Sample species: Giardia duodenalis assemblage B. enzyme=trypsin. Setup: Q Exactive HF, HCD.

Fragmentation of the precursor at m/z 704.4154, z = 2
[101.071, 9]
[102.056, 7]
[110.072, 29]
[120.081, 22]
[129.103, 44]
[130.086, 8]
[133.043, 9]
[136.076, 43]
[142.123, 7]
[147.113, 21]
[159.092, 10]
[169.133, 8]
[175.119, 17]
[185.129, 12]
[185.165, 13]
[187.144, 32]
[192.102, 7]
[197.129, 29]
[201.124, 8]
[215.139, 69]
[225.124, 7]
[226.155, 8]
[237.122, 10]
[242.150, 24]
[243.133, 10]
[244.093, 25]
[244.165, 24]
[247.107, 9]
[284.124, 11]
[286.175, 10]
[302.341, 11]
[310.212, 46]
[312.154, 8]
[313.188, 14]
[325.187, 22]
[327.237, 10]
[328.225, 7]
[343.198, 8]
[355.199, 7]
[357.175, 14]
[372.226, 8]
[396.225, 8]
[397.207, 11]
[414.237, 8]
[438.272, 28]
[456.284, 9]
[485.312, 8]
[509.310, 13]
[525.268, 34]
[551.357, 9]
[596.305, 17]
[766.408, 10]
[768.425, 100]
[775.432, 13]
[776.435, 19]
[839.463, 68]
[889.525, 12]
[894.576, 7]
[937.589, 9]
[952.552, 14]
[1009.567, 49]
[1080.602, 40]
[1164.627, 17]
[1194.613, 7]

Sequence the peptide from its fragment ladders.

The precursor ion (m/z 704.4154, charge 2+) has a neutral mass of 1406.816 Da.

y ladder (C-terminus first), start = water + proton (19.018):
y1 147.113: +128.095 = K
y2 244.165: +97.052 = P
y3 372.226: +128.061 = Q
y4 485.312: +113.086 = L/I
y? 768.425: +283.113 = possibly P + W
y? 839.463: +71.038 = A
y? 952.552: +113.089 = L/I
y? 1009.567: +57.015 = G
y? 1080.602: +71.035 = A
The whole peptide (MH+) lies 327.22 above the last y ion, matching residues left unassigned

b-ion ladder, read starting at the N-terminus, from a single proton (1.007):
b2 215.139: +214.132 = possibly L/I + T
b3 328.225: +113.086 = L/I
b? 456.284: +128.059 = possibly Q, or A + G

Reading, N- to C-terminus: <gap 214.132>LAGLA<gap 283.113>LQPK (unresolved stretches are given as masses). I and L are not distinguished.

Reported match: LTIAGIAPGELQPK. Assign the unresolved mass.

214.132 Da is LT, whose residues add up to 214.132.
283.113 Da is PGE, whose residues add up to 283.117.
Peptide mass: 1406.813 Da (calculated).

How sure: confident, 99%
Ions assigned: {"147.11": "y1", "244.17": "y2", "372.23": "y3", "485.31": "y4", "768.43": "y7", "839.46": "y8", "952.55": "y9", "1009.57": "y10", "1080.60": "y11", "215.14": "b2", "328.23": "b3", "456.28": "b5", "129.10": "y1-H2O", "130.09": "y1-NH3", "226.16": "y2-H2O", "355.20": "y3-NH3", "197.13": "b2-H2O", "310.21": "b3-H2O", "438.27": "b5-H2O", "551.36": "b6-H2O", "187.14": "a2", "185.13": "int(IA)", "225.12": "int(EL-H2O)", "242.15": "int(LQ)", "243.13": "int(EL)", "284.12": "int(PGE)", "286.18": "int(TIA)", "313.19": "int(AGIA)", "343.20": "int(TIAG)", "397.21": "int(PGEL)", "525.27": "int(PGELQ)", "101.07": "Q immonium", "102.06": "E immonium"}